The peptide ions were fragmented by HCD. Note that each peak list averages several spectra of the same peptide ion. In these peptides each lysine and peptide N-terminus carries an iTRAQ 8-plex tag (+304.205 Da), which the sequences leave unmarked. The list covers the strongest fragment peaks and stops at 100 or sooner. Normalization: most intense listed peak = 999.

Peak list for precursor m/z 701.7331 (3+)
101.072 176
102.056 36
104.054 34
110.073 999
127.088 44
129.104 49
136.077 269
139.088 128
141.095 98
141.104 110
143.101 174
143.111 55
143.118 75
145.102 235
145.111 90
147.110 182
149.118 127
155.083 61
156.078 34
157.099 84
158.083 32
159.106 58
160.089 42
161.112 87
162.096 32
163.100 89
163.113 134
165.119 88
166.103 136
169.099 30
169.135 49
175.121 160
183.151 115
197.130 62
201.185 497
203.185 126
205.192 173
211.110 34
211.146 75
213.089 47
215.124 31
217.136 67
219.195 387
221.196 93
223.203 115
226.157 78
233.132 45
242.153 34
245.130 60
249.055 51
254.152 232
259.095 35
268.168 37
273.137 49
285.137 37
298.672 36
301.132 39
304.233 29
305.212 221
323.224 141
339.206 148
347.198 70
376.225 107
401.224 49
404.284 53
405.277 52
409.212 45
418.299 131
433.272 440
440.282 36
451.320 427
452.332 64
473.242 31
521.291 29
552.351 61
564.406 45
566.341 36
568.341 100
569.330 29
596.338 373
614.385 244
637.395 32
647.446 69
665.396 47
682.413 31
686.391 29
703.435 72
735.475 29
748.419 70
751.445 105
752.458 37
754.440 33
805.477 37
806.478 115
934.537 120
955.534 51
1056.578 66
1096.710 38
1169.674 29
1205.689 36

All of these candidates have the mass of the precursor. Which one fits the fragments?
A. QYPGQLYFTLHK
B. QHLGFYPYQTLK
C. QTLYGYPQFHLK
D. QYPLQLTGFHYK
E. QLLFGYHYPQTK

D (QYPLQLTGFHYK). Matches (b and y ions) = 5 for A, 4 for B, 4 for C, 13 for D and 5 for E.

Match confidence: confident
Peak identities:
- Imm-Q, 101.07
- Imm-H, 110.07
- Imm-Y, 136.08
- cleaved tag, 305.21
- int PLQ, 339.21
- y3²⁺, 376.23
- a1, 405.28
- b1, 433.27
- y1, 451.32
- a2, 568.34
- b2, 596.34
- y2, 614.39
- a3, 665.40
- y3, 751.45
- y3 13C, 752.46
- y10²⁺, 754.44
- b4, 806.48
- b5, 934.54
- y5, 955.53
- y6, 1056.58
- y7, 1169.67
- b8, 1205.69